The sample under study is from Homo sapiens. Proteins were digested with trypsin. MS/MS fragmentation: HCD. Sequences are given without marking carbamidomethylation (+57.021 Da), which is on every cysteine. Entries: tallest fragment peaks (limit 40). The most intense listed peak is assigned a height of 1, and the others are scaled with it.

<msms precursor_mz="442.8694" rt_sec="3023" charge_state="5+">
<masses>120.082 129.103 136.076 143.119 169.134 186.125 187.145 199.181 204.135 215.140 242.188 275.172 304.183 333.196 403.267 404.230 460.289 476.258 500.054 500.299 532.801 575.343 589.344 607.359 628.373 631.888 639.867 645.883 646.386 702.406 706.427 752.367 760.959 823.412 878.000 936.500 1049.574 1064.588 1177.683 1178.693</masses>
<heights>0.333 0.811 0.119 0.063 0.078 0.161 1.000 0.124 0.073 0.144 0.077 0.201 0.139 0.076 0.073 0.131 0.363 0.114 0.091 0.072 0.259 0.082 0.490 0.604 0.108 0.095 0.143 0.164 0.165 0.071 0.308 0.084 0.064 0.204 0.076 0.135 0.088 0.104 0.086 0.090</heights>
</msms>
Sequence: TLIKAYGIRFDIIVFGKAGK
ID confidence: 99%
Other contenders: -
Calculated monoisotopic mass: 2209.2987 Da
Bonds covered: 11 of 19
Taxon: Homo sapiens
Measured neutral mass: 2209.311 Da
Peak annotations: 204.135 -> y2 | 275.172 -> y3 | 403.267 -> y4 | 460.289 -> y5 | 607.359 -> y6 | 304.183 -> y6^2 | 706.427 -> y7 | 760.959 -> y14^2 | 878.000 -> y16^2 | 628.373 -> y17^3 | 215.140 -> b2 | 639.867 -> b11^2 | 129.103 -> y1-H2O | 186.125 -> y2-H2O | 187.145 -> a2 | 242.188 -> int IK | 333.196 -> int FGK | 404.230 -> int FGKA | 120.082 -> imm F | 136.076 -> imm Y